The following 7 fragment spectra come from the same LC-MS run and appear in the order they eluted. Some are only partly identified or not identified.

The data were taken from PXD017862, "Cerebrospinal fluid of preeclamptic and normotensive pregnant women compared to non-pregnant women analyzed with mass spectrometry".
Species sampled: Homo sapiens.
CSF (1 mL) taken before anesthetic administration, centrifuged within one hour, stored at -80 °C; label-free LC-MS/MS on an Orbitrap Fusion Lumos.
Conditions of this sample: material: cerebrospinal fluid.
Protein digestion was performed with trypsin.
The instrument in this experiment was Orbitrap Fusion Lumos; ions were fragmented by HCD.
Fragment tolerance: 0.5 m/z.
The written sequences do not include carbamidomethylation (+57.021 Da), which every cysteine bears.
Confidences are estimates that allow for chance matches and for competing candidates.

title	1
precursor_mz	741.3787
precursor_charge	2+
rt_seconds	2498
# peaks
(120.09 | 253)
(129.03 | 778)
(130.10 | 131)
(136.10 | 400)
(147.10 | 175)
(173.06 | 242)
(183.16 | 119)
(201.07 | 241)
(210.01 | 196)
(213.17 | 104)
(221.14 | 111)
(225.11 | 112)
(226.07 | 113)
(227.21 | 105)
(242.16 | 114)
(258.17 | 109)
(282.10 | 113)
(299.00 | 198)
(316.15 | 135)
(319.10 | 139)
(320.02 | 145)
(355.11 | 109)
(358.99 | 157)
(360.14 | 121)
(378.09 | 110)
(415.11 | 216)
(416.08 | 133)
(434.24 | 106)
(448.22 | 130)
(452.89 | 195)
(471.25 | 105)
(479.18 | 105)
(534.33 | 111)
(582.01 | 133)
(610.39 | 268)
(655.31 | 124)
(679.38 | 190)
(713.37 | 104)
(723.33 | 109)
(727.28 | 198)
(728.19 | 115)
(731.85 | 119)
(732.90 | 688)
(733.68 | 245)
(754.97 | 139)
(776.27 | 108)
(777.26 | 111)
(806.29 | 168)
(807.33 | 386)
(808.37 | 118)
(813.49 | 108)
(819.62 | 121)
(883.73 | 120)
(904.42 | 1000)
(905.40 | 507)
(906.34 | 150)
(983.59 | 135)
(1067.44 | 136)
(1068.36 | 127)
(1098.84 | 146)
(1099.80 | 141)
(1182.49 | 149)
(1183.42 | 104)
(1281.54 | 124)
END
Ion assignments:
147.10: y1+ +K
434.24: y4+ +SEA
807.33: y7+ +PYI
904.42: y8+ +P
452.89: y8++
1067.44: y9+ +Y
534.33: y9++
1182.49: y10+ +N[Deamidated]
1281.54: y11+ +V
201.07: b2+ +VT
415.11: b4+ +VN[Deamidated]
129.03: y1-H2O+
282.10: b3-H2O+
173.06: a2+
136.10: imm. Y
808.37: y7+ isotope
905.40: y8+ isotope
1183.42: y10+ isotope
Candidates: {"VTVN[Deamidated]YPPYISEAK": "confident"}
Theoretical neutral mass: 1480.7450 Da

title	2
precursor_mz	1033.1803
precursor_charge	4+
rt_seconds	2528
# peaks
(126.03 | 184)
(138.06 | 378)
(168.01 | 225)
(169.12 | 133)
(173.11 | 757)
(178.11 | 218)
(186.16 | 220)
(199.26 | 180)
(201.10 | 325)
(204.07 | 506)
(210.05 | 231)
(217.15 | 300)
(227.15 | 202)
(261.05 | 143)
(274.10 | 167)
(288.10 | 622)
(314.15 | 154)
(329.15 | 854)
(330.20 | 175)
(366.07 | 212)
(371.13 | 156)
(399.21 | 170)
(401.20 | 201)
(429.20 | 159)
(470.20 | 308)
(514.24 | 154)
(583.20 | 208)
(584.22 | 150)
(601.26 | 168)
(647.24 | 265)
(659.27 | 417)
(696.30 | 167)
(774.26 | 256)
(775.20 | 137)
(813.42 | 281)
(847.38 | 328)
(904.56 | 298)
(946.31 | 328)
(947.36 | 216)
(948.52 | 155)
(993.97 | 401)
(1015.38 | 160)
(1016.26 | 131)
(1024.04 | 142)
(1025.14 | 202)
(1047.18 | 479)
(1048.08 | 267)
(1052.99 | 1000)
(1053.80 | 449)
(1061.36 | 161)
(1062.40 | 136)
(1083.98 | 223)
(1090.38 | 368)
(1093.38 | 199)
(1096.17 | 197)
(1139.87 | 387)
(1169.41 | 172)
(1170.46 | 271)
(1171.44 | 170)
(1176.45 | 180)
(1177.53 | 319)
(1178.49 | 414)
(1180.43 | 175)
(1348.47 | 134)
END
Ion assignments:
329.15: y3+ +GPR
659.27: y7+
774.26: y8+ +D
946.31: y10+ +GD
1061.36: y11+ +D
1176.45: y12+ +D
1348.47: y14+ +GD
847.38: y17++ +DDD
993.97: y20++ +HGV
1177.53: y23++ +PRN
1052.99: y31+++
201.10: b2+ +TV
288.10: b3+ +S
601.26: b6+ +EAL
1015.38: b19++
1169.41: b22++ +NHG
1024.04: b29+++
399.21: b4-H2O+
470.20: b5-H2O+
583.20: b6-H2O+
696.30: b7-H2O+
173.11: a2+
775.20: y8+ isotope
947.36: y10+ isotope
1062.40: y11+ isotope
Candidates: {"TVSEALLMEPTDDGN[Deamidated]TTPRNHGVDDDGDDDGDDGGTDGPR": "tentative", "TVSEALLMEPTDDGNTTPRNHGVDDDGDDDGDDGGTDGPR isolated at M+1": "doubtful", "TVSEALLMEPTDDGNTTPRN[Deamidated]HGVDDDGDDDGDDGGTDGPR": "doubtful", "TVSEALLMEPTDDGNTTPR[Deamidated]NHGVDDDGDDDGDDGGTDGPR": "doubtful"}

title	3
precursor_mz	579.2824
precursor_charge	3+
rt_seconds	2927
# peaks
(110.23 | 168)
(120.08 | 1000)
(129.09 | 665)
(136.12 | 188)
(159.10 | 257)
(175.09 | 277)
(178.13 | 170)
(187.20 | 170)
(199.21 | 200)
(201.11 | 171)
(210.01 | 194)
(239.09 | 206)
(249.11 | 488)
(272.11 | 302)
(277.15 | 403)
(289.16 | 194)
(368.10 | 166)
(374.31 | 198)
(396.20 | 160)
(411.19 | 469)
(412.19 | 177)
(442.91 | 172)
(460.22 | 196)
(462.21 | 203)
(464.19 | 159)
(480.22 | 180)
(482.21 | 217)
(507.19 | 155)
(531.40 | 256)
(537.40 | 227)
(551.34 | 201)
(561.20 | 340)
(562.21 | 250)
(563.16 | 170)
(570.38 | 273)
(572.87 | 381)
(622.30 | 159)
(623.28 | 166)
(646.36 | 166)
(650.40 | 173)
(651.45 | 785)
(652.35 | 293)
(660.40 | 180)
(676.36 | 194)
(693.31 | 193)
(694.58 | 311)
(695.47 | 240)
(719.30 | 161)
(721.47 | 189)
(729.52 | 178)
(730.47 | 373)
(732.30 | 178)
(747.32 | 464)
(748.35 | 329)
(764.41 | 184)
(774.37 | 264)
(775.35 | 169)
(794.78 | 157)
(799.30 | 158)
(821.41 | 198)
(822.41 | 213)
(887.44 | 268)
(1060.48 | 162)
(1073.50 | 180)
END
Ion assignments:
175.09: y1+ +R
272.11: y2+ +P
531.40: y4+ +MK
646.36: y5+ +D
774.37: y6+ +Q
887.44: y7+ +L
1073.50: y8+ +W
537.40: y8++
651.45: y10++ +PM
694.58: y11++ +S
730.47: y12++ +A
794.78: y13++ +E
277.15: b2+ +FE
482.21: b8++
721.47: y12-H2O++
249.11: a2+
120.08: imm. F
159.10: imm. W
775.35: y6+ isotope
Candidates: {"FEASPMWLQDMKPR": "confident"}
Theoretical neutral mass: 1734.8222 Da

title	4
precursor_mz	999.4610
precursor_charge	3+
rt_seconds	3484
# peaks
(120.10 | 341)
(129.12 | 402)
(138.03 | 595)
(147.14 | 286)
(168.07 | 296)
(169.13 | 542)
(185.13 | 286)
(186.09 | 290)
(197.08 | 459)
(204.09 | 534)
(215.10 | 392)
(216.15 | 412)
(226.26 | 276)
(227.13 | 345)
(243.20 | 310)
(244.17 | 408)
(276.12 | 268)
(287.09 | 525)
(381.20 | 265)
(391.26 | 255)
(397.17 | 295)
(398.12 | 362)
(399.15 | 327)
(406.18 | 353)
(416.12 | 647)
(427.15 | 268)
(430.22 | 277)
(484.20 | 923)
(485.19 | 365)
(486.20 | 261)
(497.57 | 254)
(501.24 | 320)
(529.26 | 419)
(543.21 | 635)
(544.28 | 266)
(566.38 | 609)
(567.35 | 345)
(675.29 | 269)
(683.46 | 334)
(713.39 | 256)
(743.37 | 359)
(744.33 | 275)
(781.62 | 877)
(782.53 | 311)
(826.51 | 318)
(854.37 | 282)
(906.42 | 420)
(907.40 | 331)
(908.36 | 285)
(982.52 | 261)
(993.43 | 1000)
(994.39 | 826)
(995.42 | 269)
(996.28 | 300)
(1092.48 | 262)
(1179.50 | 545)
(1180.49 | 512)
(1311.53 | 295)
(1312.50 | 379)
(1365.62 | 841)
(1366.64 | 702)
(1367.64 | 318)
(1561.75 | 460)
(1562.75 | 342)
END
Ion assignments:
147.14: y1+ +K
406.18: y4+ +STA
543.21: y5+ +H
743.37: y7+ +SI
906.42: y8+ +Y
993.43: y9+ +S
497.57: y9++
1092.48: y10+ +V
1179.50: y11+ +S
1365.62: y13+ +GE
683.46: y13++
1561.75: y15+ +PV
781.62: y15++
996.28: y19++
287.09: b3+ +N[Deamidated]GN
416.12: b4+ +E
529.26: b5+ +L
129.12: y1-H2O+
398.12: b4-H2O+
120.10: imm. F
544.28: y5+ isotope
1180.49: y11+ isotope
1366.64: y13+ isotope
1562.75: y15+ isotope
Candidates: {"N[Deamidated]GNELSDFQTNVDPVGESVSYSIHSTAK": "leaning", "NGN[Deamidated]ELSDFQTNVDPVGESVSYSIHSTAK": "doubtful"}

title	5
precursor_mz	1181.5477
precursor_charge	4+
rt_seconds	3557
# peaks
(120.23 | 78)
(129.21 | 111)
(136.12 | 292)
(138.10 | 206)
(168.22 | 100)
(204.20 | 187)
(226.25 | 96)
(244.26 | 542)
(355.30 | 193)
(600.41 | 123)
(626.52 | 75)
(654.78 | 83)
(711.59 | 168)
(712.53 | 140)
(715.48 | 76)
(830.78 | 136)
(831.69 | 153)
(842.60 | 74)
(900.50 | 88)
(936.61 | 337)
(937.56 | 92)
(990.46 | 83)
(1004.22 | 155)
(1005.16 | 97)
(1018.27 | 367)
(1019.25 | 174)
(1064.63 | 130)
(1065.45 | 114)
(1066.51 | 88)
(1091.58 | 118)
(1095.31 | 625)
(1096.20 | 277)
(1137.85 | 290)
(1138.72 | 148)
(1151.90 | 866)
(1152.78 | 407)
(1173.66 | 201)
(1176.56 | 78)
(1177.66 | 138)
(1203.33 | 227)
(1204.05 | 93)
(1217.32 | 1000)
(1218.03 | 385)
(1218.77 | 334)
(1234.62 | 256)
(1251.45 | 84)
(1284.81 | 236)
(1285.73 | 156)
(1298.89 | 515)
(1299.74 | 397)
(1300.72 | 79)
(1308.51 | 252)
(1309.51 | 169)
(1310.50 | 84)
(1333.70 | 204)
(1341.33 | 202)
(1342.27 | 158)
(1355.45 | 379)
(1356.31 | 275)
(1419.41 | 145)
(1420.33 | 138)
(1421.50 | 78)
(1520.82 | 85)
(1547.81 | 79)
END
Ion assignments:
244.26: y2+ +PK
600.41: y5+ +KVE
715.48: y6+ +D
990.46: y8+ +CD
1091.58: y9+ +T
1251.45: y10+ +C
626.52: y10++
1308.51: y11+ +G
654.78: y11++
711.59: y12++ +L
842.60: y14++ +FD
936.61: b16++
1018.27: b17++ +Y
1095.31: b19++ +PG
1151.90: b20++ +I
1217.32: b21++ +M
1298.89: b22++ +Y
1355.45: b23++ +L
1419.41: b24++ +Q
129.21: y1-H2O+
226.25: y2-H2O+
355.30: y3-H2O+
120.23: imm. F
136.12: imm. Y
1309.51: y11+ isotope
Candidates: {"TNTFRPTMPEEVTRPNYPGIMYLQSDFDLGCTCDDKVEPK isolated at M+1": "tentative", "TN[Deamidated]TFRPTMPEEVTRPNYPGIMYLQSDFDLGCTCDDKVEPK": "doubtful", "TNTFRPTMPEEVTRPNYPGIMYLQ[Deamidated]SDFDLGCTCDDKVEPK": "doubtful"}

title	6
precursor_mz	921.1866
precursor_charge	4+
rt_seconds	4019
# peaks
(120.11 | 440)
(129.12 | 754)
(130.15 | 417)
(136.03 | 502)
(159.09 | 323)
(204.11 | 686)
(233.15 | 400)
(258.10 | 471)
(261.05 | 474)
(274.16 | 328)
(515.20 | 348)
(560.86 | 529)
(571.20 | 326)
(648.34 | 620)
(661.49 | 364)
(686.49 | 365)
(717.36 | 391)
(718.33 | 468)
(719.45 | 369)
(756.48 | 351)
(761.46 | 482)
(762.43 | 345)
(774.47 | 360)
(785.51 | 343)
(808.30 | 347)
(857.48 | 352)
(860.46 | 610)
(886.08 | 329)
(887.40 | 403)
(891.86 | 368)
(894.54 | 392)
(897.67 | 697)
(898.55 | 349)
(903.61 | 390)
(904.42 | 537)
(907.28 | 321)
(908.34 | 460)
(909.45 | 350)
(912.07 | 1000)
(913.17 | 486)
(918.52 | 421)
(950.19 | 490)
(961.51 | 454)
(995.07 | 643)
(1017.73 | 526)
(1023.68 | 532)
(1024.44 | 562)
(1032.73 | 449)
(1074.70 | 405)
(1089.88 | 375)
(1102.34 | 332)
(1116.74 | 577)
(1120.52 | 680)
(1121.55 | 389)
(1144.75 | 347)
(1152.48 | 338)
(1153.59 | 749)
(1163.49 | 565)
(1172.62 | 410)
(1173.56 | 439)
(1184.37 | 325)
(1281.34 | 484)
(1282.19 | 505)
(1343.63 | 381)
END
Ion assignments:
204.11: y2+ +GK
648.34: y6+
761.46: y7+ +L
860.46: y8+ +V
1120.52: y10+ +PY
904.42: y16++
1152.48: y21++
258.10: b3+ +GTV
1024.44: b19++
1173.56: b21++ +WL
129.12: y1-H2O+
120.11: imm. F
136.03: imm. Y
1121.55: y10+ isotope
Candidates: {"GTVCFYGHLDVQ[Deamidated]PADRGDGWLTDPYVLTEVDGK": "tentative", "GTVCFYGHLDVQPADRGDGWLTDPYVLTEVDGK isolated at M+1": "doubtful"}

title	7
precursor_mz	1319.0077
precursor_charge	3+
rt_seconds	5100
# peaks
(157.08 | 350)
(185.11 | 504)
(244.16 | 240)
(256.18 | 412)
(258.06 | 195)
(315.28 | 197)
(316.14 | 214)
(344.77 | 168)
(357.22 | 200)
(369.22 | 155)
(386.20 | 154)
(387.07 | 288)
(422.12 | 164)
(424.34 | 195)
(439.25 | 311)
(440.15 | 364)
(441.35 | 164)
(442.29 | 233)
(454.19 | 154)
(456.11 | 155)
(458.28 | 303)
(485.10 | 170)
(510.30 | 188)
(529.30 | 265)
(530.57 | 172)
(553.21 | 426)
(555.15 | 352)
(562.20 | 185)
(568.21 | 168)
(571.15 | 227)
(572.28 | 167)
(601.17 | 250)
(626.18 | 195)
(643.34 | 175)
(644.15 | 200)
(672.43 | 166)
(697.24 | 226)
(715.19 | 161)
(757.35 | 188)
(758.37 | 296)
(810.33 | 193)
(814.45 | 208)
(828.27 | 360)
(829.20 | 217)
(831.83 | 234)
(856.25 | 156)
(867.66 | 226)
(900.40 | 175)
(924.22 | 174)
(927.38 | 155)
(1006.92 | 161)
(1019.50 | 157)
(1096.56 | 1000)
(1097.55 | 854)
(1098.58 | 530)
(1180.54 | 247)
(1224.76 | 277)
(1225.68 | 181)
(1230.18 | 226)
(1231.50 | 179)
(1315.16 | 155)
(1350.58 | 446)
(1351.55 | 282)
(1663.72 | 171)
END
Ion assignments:
454.19: y4+
601.17: y5+ +F
900.40: y8+ +VAE
1096.56: y10+ +PV
1224.76: y11+ +K
867.66: y16++
924.22: y17++ +L
1180.54: y21++
1315.16: y24++ +GLV
1350.58: y25++ +A
185.11: b2+ +AI
256.18: b3+ +A
442.29: b5+ +AN[Deamidated]
571.15: b6+ +E
757.35: b8+ +AD
828.27: b9+ +A
927.38: b10+ +V
424.34: b5-H2O+
553.21: b6-H2O+
810.33: b9-H2O+
157.08: a2+
829.20: b9+ isotope
1097.55: y10+ isotope
1225.68: y11+ isotope
Candidates: {"AIAAN[Deamidated]EADAVTLDAGLVYDAYLAPNNLKPVVAEFYGSK": "fairly confident"}
Theoretical neutral mass: 3953.9939 Da